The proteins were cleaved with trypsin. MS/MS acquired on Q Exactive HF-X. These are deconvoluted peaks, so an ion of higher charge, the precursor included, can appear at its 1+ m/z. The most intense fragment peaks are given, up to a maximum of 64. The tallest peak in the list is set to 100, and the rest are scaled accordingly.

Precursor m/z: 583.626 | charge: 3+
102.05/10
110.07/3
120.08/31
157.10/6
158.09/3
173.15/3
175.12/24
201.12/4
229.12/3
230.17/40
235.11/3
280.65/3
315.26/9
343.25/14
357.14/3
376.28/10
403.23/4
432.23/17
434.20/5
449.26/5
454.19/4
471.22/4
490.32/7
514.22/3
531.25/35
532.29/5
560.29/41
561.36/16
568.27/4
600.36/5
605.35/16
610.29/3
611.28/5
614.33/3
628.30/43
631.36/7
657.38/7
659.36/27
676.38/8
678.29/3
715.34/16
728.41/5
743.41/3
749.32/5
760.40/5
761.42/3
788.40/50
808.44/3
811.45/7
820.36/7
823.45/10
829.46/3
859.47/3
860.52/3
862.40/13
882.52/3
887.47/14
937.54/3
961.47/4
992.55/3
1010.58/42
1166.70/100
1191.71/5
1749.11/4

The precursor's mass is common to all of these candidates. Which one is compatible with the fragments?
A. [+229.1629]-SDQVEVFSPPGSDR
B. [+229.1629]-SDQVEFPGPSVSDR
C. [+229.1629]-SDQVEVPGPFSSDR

A, that is, [+229.1629]-SDQVEVFSPPGSDR. Totals of matched b and y ions: 12 for A, 6 for B and 9 for C.

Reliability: confident
Fragment annotation:
mz,ion
175.12,y1
434.20,y4
531.25,y5
628.30,y6
715.34,y7
862.40,y8
961.47,y9
432.23,b2
560.29,b3
659.36,b4
788.40,b5
887.47,b6
158.09,y1-NH3
514.22,y5-NH3
610.29,y6-H2O
611.28,y6-NH3
532.29,a3
631.36,a4
760.40,a5
859.47,a6
201.12,internal VE-CO
229.12,internal VE
235.11,internal FS
357.14,internal PGSD
454.19,internal PPGSD
102.05,imm. E
120.08,imm. F
230.17,whole tag